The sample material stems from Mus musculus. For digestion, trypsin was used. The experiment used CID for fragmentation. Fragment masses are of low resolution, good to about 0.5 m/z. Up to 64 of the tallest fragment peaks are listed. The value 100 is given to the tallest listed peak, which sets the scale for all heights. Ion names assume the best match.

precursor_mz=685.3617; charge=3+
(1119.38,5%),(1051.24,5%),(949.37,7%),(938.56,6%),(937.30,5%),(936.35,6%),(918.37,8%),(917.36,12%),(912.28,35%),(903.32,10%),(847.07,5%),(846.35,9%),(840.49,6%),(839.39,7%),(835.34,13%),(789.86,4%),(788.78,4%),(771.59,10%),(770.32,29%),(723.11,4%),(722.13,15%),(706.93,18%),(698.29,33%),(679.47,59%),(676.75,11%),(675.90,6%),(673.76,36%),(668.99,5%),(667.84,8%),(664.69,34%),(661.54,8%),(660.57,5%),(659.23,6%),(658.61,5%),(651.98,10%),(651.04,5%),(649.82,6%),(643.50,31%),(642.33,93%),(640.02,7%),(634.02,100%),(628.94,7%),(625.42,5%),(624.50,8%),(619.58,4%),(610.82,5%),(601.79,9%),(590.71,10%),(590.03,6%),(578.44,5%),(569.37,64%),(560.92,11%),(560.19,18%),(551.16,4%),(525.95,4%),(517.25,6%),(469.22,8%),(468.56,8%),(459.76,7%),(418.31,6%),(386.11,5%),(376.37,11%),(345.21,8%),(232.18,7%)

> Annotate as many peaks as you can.
y2 = 232.18 | y3 = 345.21 | y6 = 642.33 | y7 = 770.32 | y8 = 917.36 | b4 = 722.13 | b5 = 835.34 | b6 = 936.35 | b8²⁺ = 569.37 | b10²⁺ = 706.93 | b14²⁺ = 912.28 | b9-H2O²⁺ = 634.02 | b13-H2O²⁺ = 846.35 | y10²⁺ or b8-H2O²⁺ = 560.19 | y11-NH3²⁺ or y11-H2O²⁺ = 601.79 | b14-H2O²⁺ or b14-NH3²⁺ = 903.32 | precursor-H2O³⁺ = 679.47 | y6 13C = 643.50 | b4 13C = 723.11

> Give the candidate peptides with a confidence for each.
(+229.16)-C(+57.02)FNALTNSFQPSLLGR
Confidence: 0.99